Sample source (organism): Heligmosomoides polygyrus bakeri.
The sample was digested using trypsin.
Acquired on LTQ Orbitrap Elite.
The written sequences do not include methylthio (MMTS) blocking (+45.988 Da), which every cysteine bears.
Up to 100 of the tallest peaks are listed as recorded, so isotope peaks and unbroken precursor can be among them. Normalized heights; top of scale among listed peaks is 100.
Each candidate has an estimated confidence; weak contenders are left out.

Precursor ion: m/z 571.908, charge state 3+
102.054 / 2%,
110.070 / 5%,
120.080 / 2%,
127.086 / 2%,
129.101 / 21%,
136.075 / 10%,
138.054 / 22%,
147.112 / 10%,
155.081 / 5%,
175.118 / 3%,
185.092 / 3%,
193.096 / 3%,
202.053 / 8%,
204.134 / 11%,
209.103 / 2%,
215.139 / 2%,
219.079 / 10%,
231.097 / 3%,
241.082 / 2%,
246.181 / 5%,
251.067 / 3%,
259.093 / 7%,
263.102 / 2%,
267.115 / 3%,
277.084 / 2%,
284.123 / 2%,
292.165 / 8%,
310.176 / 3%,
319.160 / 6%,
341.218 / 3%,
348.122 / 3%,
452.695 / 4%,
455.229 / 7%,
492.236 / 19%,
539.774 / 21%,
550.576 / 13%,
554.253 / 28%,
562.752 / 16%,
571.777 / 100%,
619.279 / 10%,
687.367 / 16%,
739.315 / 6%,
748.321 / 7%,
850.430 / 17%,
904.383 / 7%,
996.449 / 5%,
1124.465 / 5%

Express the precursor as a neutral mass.
1712.702 Da, from (m/z − 1.00728) × 3.

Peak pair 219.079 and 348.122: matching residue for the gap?
Observed difference: 129.043. Matching residue: glutamate (E). Residue mass: 129.043.

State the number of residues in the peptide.
15 residues.

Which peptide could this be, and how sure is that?
- AM[+15.9949]EELGYSDM[+15.9949]HVDGK (confidence 99%)

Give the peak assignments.
imm. E = 102.05; imm. H = 110.07; y1-H2O = 129.10; imm. Y = 136.08; y1 = 147.11; b2-CH4SO = 155.08; y2 = 204.13; b2 = 219.08; b3-CH4SO = 284.12; y3 = 319.16; b3 = 348.12; y8++ = 452.70; prec-CH4SO+++ = 550.58; y11++ = 619.28; y13-H2O++ = 739.32; y13++ = 748.32; y8 = 904.38; y10 = 1124.47

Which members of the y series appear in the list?
y1, y2, y3, y8, y10, y11 and y13.

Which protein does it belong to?
Sushi domain-containing protein (HPBE_LOCUS21300, A0A3P8FZW2), residues 72 to 86.